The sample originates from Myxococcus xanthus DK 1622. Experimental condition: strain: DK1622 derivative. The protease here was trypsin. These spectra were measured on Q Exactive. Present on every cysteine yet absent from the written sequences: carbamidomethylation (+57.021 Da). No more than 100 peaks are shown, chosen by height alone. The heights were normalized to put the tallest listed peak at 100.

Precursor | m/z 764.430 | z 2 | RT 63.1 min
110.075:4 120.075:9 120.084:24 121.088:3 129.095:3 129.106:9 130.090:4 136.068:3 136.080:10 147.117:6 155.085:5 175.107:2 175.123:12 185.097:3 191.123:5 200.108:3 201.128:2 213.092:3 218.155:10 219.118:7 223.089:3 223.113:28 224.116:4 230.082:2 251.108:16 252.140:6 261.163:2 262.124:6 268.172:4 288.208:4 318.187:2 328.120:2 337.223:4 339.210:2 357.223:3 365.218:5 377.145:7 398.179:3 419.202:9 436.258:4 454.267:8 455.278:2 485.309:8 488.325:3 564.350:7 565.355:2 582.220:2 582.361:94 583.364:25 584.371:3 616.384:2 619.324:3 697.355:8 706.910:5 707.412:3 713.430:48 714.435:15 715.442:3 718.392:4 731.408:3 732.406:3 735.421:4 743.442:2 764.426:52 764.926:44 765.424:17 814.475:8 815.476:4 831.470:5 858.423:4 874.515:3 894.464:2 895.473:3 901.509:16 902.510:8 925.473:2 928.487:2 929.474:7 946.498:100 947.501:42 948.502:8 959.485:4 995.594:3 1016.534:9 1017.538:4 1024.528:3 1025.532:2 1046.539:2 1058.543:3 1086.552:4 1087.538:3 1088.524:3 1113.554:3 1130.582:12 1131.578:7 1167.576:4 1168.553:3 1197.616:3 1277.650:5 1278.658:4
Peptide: RFDTVVLDPPGLAK (prob. 0.99)
Modifications: none
Intensity explained: 48%
Cleavages seen: 7 of 13
Neutral mass: 1526.845 Da
What each peak is: 365.218 [internal PPGL], 419.202 [b3], 436.258 [internal PPGLA], 455.278 [y9²⁺], 485.309 [y5], 582.361 [y6], 583.364 [y6 13C], 584.371 [y6 13C2], 619.324 [b5], 718.392 [b6], 764.426 [precursor²⁺], 764.926 [precursor²⁺ 13C], 765.424 [precursor²⁺ 13C2], 831.470 [b7], 928.487 [b8-H2O], 929.474 [b8-NH3], 946.498 [b8], 947.501 [b8 13C], 948.502 [b8 13C2], 1197.616 [b11]
Probable second peptide in the scan: SYFNDSTPGASLLR (2+, m/z 764.37): 713.430 [y7], 814.475 [y8], 901.509 [y9], 1016.534 [y10], 1130.582 [y11], 1277.650 [y12]